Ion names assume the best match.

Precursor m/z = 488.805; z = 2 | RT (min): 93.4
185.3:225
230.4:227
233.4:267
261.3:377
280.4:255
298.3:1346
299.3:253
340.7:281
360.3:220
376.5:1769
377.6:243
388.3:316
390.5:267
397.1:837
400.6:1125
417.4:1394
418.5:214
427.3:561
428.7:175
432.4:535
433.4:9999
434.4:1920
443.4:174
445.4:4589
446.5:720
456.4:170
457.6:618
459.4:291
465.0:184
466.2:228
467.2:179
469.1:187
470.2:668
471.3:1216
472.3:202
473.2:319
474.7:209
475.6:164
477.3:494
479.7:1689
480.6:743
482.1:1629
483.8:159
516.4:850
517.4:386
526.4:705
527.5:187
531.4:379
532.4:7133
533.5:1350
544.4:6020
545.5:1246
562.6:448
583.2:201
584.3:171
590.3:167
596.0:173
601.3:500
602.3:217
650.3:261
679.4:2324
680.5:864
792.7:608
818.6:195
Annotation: y1+ = 376.5; y2+ = 433.4; y3+ = 532.4; y4+ = 679.4; y5+ = 792.7; y5++ = 397.1; b2+ = 185.3; b3+ = 298.3; b4+ = 445.4; b5+ = 544.4; b3-H2O+ = 280.4; b4-H2O+ = 427.3; b5-H2O+ = 526.4; parent-H2O++ = 479.7; y1+ iso1 = 377.6; y2+ iso1 = 434.4; b4+ iso1 = 446.5; b5-H2O+ iso1 = 527.5; y3+ iso1 = 533.5; b5+ iso1 = 545.5; y4+ iso1 = 680.5
Assignment: SPLFVGK[TMT6plex]
Confidence in the match: highly likely
Also possible: none in contention
Modified residues: a TMT 6/10/11-plex tag on K7
Formula: C44[13C]4H78N9[15N]O11
Calculated mass: 975.5956 Da
Bond coverage: 5 of 6
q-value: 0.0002
Order not fixed by the main ion series: S1-P2

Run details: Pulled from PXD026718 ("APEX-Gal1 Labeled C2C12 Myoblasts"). The sample was taken from Mus musculus. The study looks for cell-surface interaction partners of the glycan binding protein galectin-1 in mouse myoblasts, since these interactions influence myogenic differentiation. A proximity labeling (APEX) galectin-1 construct biotinylated nearby proteins, which were enriched on streptavidin and quantified by TMT-multiplexed LC-MS/MS. Sample conditions: strain: C2C12; material: myoblast cells; treatment: APEX-galectin-1 proximity labeling; extract: streptavidin enrichment of biotinylated proteins. Peptides were generated by digestion with trypsin. Instrument: Orbitrap Fusion (fragmentation by CID). The fragment scans are low resolution (about ±0.5 m/z).